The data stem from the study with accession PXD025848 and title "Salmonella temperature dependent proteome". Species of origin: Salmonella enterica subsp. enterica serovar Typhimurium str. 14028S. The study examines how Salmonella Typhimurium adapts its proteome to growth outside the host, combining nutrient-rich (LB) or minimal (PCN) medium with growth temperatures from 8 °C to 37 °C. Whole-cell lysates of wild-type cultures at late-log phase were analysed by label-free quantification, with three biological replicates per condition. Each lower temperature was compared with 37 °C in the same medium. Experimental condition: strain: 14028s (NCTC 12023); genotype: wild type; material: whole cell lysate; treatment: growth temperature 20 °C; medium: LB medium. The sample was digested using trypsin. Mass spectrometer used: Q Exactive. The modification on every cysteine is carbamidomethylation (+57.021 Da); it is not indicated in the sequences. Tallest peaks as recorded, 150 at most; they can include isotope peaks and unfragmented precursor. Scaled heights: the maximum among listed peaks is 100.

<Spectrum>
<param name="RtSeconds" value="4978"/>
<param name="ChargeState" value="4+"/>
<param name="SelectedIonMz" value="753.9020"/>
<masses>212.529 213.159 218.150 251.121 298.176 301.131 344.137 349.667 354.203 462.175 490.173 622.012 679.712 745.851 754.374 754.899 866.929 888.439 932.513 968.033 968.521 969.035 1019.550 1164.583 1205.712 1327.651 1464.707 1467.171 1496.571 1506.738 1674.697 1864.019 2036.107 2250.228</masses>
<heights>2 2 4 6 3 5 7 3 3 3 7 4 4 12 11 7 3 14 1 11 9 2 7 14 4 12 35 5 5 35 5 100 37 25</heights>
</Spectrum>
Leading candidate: MFQQEVTITAPNGLHTRPAAQFVKEAK 60%
Neutral mass: 3011.579 Da
Marked peaks: y2 218.150, a2 251.121, y17+++ 622.012, y17++ 932.513, y18++ 968.033, y17 1864.019, y19 2036.107, y21 2250.228